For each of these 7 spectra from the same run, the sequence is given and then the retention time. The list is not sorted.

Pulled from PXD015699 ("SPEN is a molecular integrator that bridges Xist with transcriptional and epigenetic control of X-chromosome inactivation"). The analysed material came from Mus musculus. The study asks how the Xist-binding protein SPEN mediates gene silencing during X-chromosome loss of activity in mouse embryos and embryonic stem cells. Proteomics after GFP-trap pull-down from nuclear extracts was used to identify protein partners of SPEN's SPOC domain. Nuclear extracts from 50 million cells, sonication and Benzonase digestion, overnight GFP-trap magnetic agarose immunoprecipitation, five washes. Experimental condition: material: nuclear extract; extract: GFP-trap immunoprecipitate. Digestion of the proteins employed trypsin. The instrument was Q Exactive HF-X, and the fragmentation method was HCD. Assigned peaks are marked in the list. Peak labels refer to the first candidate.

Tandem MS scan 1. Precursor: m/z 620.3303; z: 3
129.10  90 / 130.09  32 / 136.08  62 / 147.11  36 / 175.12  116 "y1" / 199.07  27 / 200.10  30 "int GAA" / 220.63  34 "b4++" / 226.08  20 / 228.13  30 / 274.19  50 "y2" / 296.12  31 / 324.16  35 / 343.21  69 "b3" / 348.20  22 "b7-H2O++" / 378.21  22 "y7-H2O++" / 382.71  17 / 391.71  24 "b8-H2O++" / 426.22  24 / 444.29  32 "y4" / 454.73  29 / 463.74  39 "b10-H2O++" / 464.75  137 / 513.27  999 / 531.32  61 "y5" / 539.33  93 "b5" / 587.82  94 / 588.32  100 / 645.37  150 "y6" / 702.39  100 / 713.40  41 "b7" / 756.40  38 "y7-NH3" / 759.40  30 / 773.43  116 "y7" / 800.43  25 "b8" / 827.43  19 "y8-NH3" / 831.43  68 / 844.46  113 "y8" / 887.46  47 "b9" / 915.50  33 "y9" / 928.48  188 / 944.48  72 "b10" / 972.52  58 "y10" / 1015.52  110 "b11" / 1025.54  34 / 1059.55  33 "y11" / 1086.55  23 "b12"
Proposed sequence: RSVPVSSSSGAAQNSGIVR
Posterior probability: 99%
Recorded at 31.5 min

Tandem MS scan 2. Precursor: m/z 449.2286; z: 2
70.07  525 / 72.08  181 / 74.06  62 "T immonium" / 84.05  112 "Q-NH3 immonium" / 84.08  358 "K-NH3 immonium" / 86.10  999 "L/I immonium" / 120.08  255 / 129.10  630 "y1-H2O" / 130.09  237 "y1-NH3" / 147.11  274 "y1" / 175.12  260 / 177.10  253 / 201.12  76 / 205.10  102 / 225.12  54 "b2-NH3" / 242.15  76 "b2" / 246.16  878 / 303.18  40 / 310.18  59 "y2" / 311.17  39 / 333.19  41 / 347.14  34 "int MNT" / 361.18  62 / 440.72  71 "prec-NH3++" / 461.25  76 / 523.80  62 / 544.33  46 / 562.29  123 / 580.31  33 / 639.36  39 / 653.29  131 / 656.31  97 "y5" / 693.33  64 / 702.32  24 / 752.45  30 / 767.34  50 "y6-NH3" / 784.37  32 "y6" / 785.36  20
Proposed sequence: LQMNTYK
Posterior probability: 90%
Recorded at 28.9 min

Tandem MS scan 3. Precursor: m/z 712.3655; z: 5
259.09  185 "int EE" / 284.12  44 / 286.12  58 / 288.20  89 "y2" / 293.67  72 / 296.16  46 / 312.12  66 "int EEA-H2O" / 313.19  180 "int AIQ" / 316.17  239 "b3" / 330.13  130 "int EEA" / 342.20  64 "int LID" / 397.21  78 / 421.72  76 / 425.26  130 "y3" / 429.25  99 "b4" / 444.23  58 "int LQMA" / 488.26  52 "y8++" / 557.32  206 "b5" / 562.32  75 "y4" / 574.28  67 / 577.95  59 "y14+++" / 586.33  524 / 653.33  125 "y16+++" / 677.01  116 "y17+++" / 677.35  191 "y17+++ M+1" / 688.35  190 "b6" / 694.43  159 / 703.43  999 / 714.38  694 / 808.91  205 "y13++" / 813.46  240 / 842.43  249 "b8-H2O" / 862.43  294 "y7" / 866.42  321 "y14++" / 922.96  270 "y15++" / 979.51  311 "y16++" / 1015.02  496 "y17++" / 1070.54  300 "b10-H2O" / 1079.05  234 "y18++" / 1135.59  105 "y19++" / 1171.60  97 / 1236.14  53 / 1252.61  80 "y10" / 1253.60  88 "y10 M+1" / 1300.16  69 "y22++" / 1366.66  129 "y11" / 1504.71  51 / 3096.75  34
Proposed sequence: MALLQMATVEEAIQALIDLHNYNLGENHHLR
Posterior probability: 99%
Recorded at 102.4 min

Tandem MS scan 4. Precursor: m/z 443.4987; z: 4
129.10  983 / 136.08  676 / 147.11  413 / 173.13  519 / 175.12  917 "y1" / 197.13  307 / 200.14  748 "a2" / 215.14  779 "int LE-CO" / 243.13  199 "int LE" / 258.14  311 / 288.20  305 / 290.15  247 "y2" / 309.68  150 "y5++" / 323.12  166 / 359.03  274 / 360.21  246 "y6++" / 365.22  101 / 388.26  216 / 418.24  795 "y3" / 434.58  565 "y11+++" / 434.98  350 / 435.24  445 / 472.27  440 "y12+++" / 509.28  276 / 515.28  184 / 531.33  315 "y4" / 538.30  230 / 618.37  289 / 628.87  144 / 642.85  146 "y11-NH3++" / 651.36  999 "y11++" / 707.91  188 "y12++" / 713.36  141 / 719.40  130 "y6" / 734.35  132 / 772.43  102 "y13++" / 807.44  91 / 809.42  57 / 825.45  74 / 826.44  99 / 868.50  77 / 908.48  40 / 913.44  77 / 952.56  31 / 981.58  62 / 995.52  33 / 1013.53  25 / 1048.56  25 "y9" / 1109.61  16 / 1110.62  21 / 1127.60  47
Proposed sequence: NLELPRLSETSIKDR
Posterior probability: 99%
Recorded at 50.5 min

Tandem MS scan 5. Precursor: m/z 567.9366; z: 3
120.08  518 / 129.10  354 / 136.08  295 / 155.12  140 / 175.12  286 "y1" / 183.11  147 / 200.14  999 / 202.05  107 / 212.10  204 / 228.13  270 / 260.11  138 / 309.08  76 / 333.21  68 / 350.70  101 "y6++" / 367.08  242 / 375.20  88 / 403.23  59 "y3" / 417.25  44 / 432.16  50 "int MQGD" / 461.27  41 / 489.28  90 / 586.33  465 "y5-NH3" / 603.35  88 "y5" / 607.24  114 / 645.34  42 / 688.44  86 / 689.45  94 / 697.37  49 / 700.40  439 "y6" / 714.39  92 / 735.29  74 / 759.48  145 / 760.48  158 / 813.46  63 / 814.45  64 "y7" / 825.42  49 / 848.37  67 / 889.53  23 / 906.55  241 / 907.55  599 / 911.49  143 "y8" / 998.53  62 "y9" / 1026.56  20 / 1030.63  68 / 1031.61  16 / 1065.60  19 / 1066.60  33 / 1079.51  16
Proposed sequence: (ac)-MMQGDVSPNPSLIDR
Posterior probability: 99%
Recorded at 80.8 min

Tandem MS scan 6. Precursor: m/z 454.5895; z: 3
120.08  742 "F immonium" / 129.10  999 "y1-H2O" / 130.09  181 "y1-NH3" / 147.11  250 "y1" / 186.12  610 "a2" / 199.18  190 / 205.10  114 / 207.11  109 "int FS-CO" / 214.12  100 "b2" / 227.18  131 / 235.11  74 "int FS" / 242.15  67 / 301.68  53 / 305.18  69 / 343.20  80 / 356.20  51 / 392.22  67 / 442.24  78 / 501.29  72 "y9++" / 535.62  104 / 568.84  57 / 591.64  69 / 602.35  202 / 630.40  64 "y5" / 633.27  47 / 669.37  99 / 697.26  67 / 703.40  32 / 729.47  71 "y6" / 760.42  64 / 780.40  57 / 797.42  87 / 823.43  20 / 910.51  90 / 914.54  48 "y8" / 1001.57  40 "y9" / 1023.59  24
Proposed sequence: NVFSGQVNIKQK
Posterior probability: 99%
Further peaks fit a co-eluting peptide: FGTPLSASK (2+, m/z 454.25): b2 205.10, y3 305.18, y4 392.22, y6 602.35, y7 703.40, y8 760.42
Recorded at 37.5 min

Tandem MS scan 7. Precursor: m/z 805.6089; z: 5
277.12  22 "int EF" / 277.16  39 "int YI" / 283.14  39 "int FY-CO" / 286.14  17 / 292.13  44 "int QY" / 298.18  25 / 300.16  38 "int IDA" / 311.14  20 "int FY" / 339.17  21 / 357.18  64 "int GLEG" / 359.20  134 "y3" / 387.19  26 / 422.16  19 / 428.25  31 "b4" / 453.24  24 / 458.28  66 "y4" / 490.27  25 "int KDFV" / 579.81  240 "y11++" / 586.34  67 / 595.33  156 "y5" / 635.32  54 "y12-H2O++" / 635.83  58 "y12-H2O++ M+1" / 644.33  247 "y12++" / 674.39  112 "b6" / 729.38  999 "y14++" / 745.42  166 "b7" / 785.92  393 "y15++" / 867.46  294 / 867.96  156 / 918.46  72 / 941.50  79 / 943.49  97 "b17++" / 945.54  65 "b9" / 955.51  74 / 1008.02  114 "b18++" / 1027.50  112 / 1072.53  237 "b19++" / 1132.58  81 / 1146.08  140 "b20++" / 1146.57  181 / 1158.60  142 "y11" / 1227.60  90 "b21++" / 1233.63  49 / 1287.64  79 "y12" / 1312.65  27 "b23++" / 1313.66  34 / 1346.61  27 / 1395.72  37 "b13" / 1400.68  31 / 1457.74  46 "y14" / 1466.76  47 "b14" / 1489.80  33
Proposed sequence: ALKDFVASIDATYAKQYEEFYIGLEGSFGSKHVSPR
Posterior probability: 99%
Recorded at 88.9 min